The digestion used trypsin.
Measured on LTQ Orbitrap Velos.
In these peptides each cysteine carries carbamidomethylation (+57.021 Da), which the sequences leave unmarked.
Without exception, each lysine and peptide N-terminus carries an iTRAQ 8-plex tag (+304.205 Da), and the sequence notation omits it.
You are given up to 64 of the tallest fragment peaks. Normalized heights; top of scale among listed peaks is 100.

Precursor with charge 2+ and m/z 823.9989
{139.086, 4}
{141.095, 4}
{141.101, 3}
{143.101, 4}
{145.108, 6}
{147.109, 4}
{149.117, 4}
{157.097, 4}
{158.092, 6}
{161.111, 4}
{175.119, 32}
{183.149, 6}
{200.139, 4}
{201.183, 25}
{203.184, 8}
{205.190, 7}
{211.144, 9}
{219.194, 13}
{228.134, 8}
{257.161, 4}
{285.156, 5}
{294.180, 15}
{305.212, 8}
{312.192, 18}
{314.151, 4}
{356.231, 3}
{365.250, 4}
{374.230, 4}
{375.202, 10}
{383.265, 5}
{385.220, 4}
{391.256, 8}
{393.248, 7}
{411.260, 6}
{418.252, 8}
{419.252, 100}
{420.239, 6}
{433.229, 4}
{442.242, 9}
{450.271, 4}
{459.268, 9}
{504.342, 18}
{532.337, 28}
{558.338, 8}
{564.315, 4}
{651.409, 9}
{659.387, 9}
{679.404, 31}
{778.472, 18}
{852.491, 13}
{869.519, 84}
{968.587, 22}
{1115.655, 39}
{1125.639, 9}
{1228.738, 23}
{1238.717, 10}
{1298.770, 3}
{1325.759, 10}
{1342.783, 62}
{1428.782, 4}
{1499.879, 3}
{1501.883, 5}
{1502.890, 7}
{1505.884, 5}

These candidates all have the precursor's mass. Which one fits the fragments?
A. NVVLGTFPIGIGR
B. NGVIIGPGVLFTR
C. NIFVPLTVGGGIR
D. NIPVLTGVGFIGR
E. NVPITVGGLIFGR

Result: C, NIFVPLTVGGGIR.

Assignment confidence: 99%
What each peak is: int VG at 157.097, y1-NH3 at 158.092, y1 at 175.119, int PL-CO at 183.149, int PL at 211.144, int GGI at 228.134, int GGGI at 285.156, int PLT-H2O at 294.180, cleaved tag at 305.212, int PLT at 312.192, y4-NH3 at 385.220, a1 at 391.256, int VPLT at 411.260, b1 at 419.252, y5-NH3 at 442.242, y5 at 459.268, a2 at 504.342, b2 at 532.337, y6 at 558.338, a3 at 651.409, y7 at 659.387, b3 at 679.404, b4 at 778.472, y9-NH3 at 852.491, y9 at 869.519, y10 at 968.587, y11 at 1115.655, y12 at 1228.738, b11-NH3 at 1342.783